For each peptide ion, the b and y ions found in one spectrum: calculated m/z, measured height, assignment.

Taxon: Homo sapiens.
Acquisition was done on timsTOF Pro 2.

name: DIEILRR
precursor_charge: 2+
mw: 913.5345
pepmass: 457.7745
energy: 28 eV
msms:
  - [229.118, 26, "b2"]
  - [331.220, 19, "y2"]
  - [358.161, 10, "b3"]
  - [444.304, 32, "y3"]
  - [471.245, 49, "b4"]
  - [557.388, 21, "y4"]
  - [686.431, 100, "y5"]
  - [740.430, 17, "b6"]

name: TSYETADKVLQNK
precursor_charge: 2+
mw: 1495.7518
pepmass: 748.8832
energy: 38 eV
msms:
  - [261.156, 67, "y2"]
  - [352.150, 52, "b3"]
  - [389.214, 34, "y3"]
  - [481.193, 43, "b4"]
  - [502.298, 22, "y4"]
  - [582.241, 100, "b5"]
  - [601.367, 45, "y5"]
  - [729.462, 46, "y6"]
  - [768.305, 23, "b7"]
  - [844.489, 55, "y7"]
  - [915.526, 42, "y8"]
  - [1016.573, 22, "y9"]
  - [1145.616, 10, "y10"]
  - [1350.654, 10, "b12"]

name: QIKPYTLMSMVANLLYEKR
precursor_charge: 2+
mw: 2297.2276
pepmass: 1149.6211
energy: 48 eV
msms:
  - [595.320, 84, "y4"]
  - [844.493, 80, "b7"]
  - [1006.568, 24, "y8"]
  - [1062.565, 49, "b9"]
  - [1236.677, 73, "y10"]
  - [1292.674, 25, "b11"]
  - [1454.749, 100, "y12"]

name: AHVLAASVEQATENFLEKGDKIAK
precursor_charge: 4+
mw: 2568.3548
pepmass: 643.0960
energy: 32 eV
msms:
  - [308.172, 40, "b3"]
  - [421.256, 38, "b4"]
  - [459.329, 22, "y4"]
  - [492.293, 50, "b5"]
  - [563.330, 37, "b6"]
  - [574.837, 41, "y10++"]
  - [631.377, 95, "y6"]
  - [631.859, 63, "y11++"]
  - [650.362, 41, "b7"]
  - [696.380, 11, "y12++"]
  - [746.904, 44, "y13++"]
  - [749.430, 42, "b8"]
  - [759.472, 100, "y7"]
  - [782.422, 39, "y14++"]
  - [846.452, 97, "y15++"]
  - [878.473, 31, "b9"]
  - [888.515, 22, "y8"]
  - [910.973, 52, "y16++"]
  - [960.507, 62, "y17++"]
  - [1001.599, 72, "y9"]
  - [1056.024, 53, "b20++"]
  - [1148.667, 19, "y10"]
  - [1307.659, 12, "b13"]
  - [1391.753, 41, "y12"]

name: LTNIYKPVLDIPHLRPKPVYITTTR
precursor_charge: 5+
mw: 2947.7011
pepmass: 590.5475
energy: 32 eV
msms:
  - [329.182, 27, "b3"]
  - [377.214, 16, "y3"]
  - [442.266, 33, "b4"]
  - [478.262, 100, "y4"]
  - [591.346, 73, "y5"]
  - [754.409, 14, "y6"]
  - [791.465, 14, "y13++"]
  - [809.472, 44, "b14++"]
  - [839.991, 85, "y14++"]
  - [853.478, 54, "y7"]
  - [896.533, 76, "y15++"]
  - [950.531, 13, "y8"]
  - [954.047, 14, "y16++"]
  - [1010.589, 51, "y17++"]
  - [1060.123, 51, "y18++"]
  - [1108.649, 29, "y19++"]
  - [1157.656, 27, "b10"]

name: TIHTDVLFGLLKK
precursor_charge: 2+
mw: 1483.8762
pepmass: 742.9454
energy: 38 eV
msms:
  - [352.198, 42, "b3"]
  - [501.376, 52, "y4"]
  - [667.341, 59, "b6"]
  - [705.466, 15, "y6"]
  - [917.618, 68, "y8"]
  - [927.493, 58, "b8"]
  - [984.515, 14, "b9"]
  - [1032.645, 73, "y9"]
  - [1133.693, 20, "y10"]
  - [1270.752, 100, "y11"]

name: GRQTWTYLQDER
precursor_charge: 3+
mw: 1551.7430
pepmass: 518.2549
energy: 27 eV
msms:
  - [419.188, 35, "y3"]
  - [443.236, 73, "b4"]
  - [547.247, 90, "y4"]
  - [660.331, 60, "y5"]
  - [823.394, 62, "y6"]
  - [893.426, 100, "b7"]
  - [924.442, 25, "y7"]

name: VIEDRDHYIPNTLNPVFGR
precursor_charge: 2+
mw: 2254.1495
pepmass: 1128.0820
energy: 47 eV
msms:
  - [575.330, 78, "y5"]
  - [613.330, 31, "b5"]
  - [728.357, 85, "b6"]
  - [1141.564, 35, "b9"]
  - [1527.807, 100, "y13"]

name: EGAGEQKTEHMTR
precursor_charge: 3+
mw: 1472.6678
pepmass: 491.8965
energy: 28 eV
msms:
  - [387.682, 100, "y6++"]
  - [407.207, 16, "y3"]
  - [451.729, 17, "y7++"]
  - [544.266, 64, "y4"]
  - [608.791, 36, "y10++"]
  - [673.309, 8, "y5"]
  - [774.356, 45, "y6"]

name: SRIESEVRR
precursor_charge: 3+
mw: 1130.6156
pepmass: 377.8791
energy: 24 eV
msms:
  - [244.140, 25, "b2"]
  - [323.685, 100, "y5++"]
  - [388.206, 60, "y6++"]
  - [444.749, 20, "y7++"]
  - [479.259, 14, "b8++"]
  - [486.267, 7, "b4"]
  - [573.299, 7, "b5"]
  - [702.342, 20, "b6"]
  - [801.410, 14, "b7"]

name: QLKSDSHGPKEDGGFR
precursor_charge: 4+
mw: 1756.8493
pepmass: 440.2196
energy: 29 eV
msms:
  - [322.187, 12, "y2"]
  - [379.209, 36, "y3"]
  - [404.701, 22, "y7++"]
  - [436.230, 100, "y4"]
  - [481.738, 31, "y9++"]
  - [551.257, 38, "y5"]
  - [572.304, 21, "b5"]
  - [593.784, 19, "y11++"]
  - [680.300, 22, "y6"]
  - [808.395, 9, "y7"]
  - [905.448, 25, "y8"]
  - [962.469, 16, "y9"]

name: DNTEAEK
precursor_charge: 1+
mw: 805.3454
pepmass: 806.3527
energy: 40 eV
msms:
  - [276.155, 67, "y2"]
  - [331.125, 9, "b3"]
  - [347.193, 81, "y3"]
  - [460.167, 9, "b4"]
  - [476.235, 100, "y4"]
  - [531.205, 42, "b5"]
  - [660.247, 49, "b6"]
  - [691.326, 9, "y6"]

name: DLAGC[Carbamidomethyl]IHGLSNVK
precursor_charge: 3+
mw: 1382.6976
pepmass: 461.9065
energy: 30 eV
msms:
  - [229.118, 14, "b2"]
  - [360.224, 66, "y3"]
  - [377.714, 100, "y7++"]
  - [447.256, 51, "y4"]
  - [542.782, 94, "y10++"]
  - [617.362, 90, "y6"]
  - [754.421, 92, "y7"]
  - [867.505, 31, "y8"]

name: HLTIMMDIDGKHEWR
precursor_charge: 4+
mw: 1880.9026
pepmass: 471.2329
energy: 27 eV
msms:
  - [251.150, 65, "b2"]
  - [352.198, 65, "b3"]
  - [361.198, 67, "y2"]
  - [406.712, 10, "y6++"]
  - [464.225, 51, "y7++"]
  - [465.282, 22, "b4"]
  - [490.241, 41, "y3"]
  - [520.767, 24, "y8++"]
  - [578.281, 100, "y9++"]
  - [596.323, 14, "b5"]
  - [627.300, 49, "y4"]
  - [628.312, 23, "b11++"]
  - [755.395, 21, "y5"]
  - [812.416, 59, "y6"]
  - [842.390, 9, "b7"]